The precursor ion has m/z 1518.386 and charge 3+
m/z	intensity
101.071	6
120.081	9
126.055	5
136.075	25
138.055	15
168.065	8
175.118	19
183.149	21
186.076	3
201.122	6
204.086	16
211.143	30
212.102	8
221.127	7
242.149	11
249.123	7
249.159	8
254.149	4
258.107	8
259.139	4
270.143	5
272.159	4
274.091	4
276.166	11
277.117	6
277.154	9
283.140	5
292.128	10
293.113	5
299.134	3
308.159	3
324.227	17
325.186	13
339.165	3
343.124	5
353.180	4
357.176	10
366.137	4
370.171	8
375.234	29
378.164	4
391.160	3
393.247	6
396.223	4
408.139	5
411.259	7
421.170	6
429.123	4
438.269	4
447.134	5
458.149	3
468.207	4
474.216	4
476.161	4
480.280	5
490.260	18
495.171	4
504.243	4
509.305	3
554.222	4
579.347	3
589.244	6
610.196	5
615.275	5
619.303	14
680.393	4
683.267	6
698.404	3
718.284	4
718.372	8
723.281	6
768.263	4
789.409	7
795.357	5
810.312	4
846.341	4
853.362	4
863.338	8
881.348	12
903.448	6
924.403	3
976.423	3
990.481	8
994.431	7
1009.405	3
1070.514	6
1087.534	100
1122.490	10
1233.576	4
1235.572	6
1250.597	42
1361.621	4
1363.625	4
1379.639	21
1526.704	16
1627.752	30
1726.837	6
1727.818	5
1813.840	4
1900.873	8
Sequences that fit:
#1 IYEDSDSALQLQDFYQEVANPLLSSVTFEYPSNAVEDVTR [0.99]
Formula: C202H302N48O72
Protein: Inter alpha-trypsin inhibitor, heavy chain 4 (Itih4, F7EYF5)
Protein's organism: Rattus norvegicus
Residues the ladder does not order: I1-Y2, E3-D6, D13-L23
Peak identities:
1087.534 → y10
1250.597 → y11
211.143 → internal-PL
1627.752 → y14
375.234 → y3
136.075 → Y immonium
1379.639 → y12
183.149 → internal-PL-CO
175.118 → y1
490.260 → y4
324.227 → internal-PLL
1526.704 → y13
619.303 → y5
325.186 → internal-NPL
881.348 → b8
276.166 → y2
242.149 → internal-LQ
357.176 → internal-LQD
1122.490 → b10
292.128 → internal-YQ
120.081 → F immonium
277.154 → b2
258.107 → internal-QE
249.159 → a2
863.338 → b8-H2O
212.102 → internal-NP
718.372 → y6
990.481 → y9
1900.873 → y17
370.171 → internal-PSNA
994.431 → b9
789.409 → y7
221.127 → internal-TF-CO
411.259 → internal-PLLS
249.123 → internal-TF
201.122 → internal-LS
101.071 → Q immonium
1235.572 → b11
903.448 → y8
723.281 → b6
421.170 → internal-YQE
277.117 → internal-FE
1070.514 → y10-NH3
1726.837 → y15
293.113 → internal-YE
447.134 → internal-EDSD
408.139 → internal-YED
283.140 → internal-ANP
396.223 → internal-ANPL
504.243 → internal-LQDF
810.312 → b7
254.149 → internal-SAL-H2O
438.269 → internal-NPLL
378.164 → internal-TFE
1813.840 → y16
1363.625 → b12
1361.621 → y12-H2O
554.222 → internal-QDFY
272.159 → internal-SAL
1233.576 → y11-NH3
495.171 → internal-YEDS
299.134 → internal-PSN
976.423 → b9-H2O
391.160 → internal-QDF

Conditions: The sample analysed here came from Rattus norvegicus. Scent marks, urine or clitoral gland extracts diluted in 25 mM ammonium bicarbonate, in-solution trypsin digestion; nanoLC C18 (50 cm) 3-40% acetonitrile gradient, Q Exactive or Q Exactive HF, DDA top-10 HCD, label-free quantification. Sample details: method: nanoLC-MS/MS, data-dependent acquisition, label-free. Digestion of the proteins employed trypsin.